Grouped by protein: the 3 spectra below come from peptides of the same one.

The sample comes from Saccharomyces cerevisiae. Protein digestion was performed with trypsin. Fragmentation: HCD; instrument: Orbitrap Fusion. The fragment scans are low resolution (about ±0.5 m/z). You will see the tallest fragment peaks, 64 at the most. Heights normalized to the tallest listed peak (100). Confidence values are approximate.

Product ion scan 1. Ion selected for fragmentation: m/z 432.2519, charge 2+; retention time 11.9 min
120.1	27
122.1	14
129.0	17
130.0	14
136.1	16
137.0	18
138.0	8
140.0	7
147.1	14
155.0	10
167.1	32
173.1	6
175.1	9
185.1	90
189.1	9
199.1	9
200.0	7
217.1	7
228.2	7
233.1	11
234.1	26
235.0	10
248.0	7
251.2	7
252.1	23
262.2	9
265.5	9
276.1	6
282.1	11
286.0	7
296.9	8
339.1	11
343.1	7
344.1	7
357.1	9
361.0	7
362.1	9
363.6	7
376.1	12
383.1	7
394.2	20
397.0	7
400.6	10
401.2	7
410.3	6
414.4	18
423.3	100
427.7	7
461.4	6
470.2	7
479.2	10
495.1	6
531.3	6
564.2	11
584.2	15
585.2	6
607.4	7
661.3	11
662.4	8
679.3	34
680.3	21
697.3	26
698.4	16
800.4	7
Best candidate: R(+10.01)LNIGDR(+10.01)
P(correct): 0.99
Interpreted peaks:
p-18(2+) 423.3
y1 185.1
b6 679.3
y1-18 167.1
y6 697.3
a2 252.1
b3 394.2
y6+i 698.4
y5 584.2
b3-18 376.1
y2-18 282.1
y3-18 339.1
b5 564.2
b6-18 661.3
a4 479.2
b2-18 262.2
y3 357.1
y4 470.2
y5+i 585.2

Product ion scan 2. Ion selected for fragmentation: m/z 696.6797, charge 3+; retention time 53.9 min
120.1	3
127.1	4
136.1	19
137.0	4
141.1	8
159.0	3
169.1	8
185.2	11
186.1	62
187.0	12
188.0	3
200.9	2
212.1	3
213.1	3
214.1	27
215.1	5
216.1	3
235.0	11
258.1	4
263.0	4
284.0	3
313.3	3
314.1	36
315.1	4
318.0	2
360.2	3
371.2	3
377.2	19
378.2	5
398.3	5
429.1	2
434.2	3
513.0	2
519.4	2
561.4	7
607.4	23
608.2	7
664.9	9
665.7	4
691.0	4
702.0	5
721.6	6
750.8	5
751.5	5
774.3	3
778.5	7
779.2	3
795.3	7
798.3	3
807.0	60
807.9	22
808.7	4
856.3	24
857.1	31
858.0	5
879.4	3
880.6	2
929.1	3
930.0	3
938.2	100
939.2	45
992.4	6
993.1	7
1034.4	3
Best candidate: NVYVGNIDFVGDSLR(+10.01)DER(+10.01)
P(correct): 0.99
Interpreted peaks:
y16(2+) 938.2
a2 186.1
y14(2+) 807.0
y2 314.1
b2 214.1
y15(2+) 856.3
y10(2+) 607.4
b3 377.2
imm Y 136.1
y1 185.2
y11(2+) 664.9
b10(2+) 561.4
y6 795.3
b3+i 378.2
imm F 120.1
b3-17 360.2
y3 429.1

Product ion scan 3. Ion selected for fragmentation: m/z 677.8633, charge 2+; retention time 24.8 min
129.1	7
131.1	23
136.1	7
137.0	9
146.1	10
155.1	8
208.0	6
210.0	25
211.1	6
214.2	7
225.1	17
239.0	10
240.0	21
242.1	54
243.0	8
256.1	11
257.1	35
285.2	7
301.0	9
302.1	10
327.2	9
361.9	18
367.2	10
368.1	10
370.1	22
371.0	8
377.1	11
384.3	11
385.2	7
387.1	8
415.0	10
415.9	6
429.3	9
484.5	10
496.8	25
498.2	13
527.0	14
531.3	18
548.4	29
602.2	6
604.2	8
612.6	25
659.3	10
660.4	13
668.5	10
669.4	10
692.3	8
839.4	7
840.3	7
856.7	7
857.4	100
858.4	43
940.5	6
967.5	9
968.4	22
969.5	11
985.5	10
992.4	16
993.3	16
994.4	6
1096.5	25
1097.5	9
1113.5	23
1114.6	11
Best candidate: IQQQPTQFQTK(+8.01)
P(correct): 0.99
Interpreted peaks:
y7 857.4
b2 242.1
y7+i 858.4
y9-17 1096.5
y9 1113.5
b3 370.1
y8-17 968.4
y4 531.3
b2-17 225.1
b4 498.2
y8-17+i 969.5
y2 256.1
y3 384.3
y9+i 1114.6
y8 985.5
y5 659.3
y3-17 367.2
y1-18 137.0
y7(2+) 429.3
y9-17+i 1097.5
y8-18 967.5
b3+i 371.0
y1 155.1
y7-17 840.3
a2 214.2
y7-18 839.4

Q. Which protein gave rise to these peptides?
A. RNA-binding protein MRN1 (MRN1, Q08925).

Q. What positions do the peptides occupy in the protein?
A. IQQQPTQFQTK (101-111), RLNIGDR (259-265), NVYVGNIDFVGDSLRDER (523-540).

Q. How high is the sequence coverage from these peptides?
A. 36 of 612 residues; coverage 6%.